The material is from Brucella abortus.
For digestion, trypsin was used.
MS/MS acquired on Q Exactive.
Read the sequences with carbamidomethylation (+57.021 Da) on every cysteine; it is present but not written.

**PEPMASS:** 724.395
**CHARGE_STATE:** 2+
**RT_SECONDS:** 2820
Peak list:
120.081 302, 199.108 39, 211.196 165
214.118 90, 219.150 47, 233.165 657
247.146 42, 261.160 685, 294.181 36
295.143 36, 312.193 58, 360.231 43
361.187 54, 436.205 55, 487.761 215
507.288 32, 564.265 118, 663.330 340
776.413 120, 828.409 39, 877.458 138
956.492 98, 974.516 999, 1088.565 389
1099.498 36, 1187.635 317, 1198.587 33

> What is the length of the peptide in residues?
Its length is 13 residues.

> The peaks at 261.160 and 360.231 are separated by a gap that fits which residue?
Between the peaks lies a gap of 99.071, matching valine (V), for which the residue mass is 99.068.

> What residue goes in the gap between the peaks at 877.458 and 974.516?
The gap amounts to 97.058; the matching residue is proline (P) at residue mass 97.053.

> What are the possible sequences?
IFVNPTIVQSSDK, 99%

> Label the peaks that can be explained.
{"F immonium": 120.081, "PT internal": 199.108, "VN internal": 214.118, "FV-CO internal": 219.150, "a2": 233.165, "FV internal": 247.146, "b2": 261.160, "PTI-H2O internal": 294.181, "PTI internal": 312.193, "b3": 360.231, "FVN internal": 361.187, "y4": 436.205, "y9²⁺": 487.761, "y5": 564.265, "y6": 663.330, "y7": 776.413, "y8": 877.458, "y9-H2O": 956.492, "y9": 974.516, "y10": 1088.565, "y11": 1187.635}

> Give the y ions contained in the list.
y4, y5, y6, y7, y8, y9, y10 and y11.